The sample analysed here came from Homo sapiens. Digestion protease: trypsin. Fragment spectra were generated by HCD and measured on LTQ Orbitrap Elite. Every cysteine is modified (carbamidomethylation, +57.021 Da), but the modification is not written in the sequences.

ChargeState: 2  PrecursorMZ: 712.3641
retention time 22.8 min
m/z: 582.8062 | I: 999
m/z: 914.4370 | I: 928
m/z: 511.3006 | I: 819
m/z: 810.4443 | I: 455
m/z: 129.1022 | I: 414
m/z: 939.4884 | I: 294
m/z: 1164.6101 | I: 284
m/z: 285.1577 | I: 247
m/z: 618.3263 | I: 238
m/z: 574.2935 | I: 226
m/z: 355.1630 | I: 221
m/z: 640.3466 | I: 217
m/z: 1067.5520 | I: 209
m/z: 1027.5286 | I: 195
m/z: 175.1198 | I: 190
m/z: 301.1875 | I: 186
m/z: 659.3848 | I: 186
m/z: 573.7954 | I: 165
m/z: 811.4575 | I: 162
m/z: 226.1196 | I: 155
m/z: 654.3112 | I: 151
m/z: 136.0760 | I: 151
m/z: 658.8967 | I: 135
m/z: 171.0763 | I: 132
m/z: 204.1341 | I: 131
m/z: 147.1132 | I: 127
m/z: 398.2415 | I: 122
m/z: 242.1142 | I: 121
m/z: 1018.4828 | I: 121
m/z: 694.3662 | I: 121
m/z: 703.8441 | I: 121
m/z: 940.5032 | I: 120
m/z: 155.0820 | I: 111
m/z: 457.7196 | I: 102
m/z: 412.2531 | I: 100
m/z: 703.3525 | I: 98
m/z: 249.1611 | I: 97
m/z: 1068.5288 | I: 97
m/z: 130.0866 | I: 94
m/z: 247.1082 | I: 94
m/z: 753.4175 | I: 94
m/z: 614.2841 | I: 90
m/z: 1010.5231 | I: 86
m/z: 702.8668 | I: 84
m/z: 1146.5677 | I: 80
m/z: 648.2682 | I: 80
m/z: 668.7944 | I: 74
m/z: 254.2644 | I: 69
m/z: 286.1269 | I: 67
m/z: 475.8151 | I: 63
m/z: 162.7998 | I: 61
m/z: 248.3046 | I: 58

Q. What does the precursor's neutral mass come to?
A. 1422.714 Da [(m/z − 1.00728) × 2].

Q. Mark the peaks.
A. 155.0820 [internal-PG]; 171.0763 [b2-H2O]; 175.1198 [y1]; 226.1196 [internal-APG]; 242.1142 [b3-H2O]; 355.1630 [internal-PGAE]; 511.3006 [y5]; 573.7954 [y12-H2O++]; 574.2935 [y12-NH3++]; 582.8062 [y12++]; 614.2841 [b7]; 618.3263 [y13++]; 640.3466 [y6]; 703.3525 [prec-H2O++]; 703.8441 [prec-NH3++]; 753.4175 [y7]; 810.4443 [y8]; 939.4884 [y9]; 1010.5231 [y10]; 1067.5520 [y11]; 1146.5677 [y12-H2O]; 1164.6101 [y12]

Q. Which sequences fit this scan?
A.
1. TSAPGAEGLEPPAAR (high, 99%)

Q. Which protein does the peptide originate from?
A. Cyclic GMP-AMP synthase (CGAS, Q8N884), residues 97 to 111.

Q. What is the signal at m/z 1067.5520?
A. The signal at m/z 1067.5520 is annotated y11: the last 11 residues (GAEGLEPPAAR), charge 1+.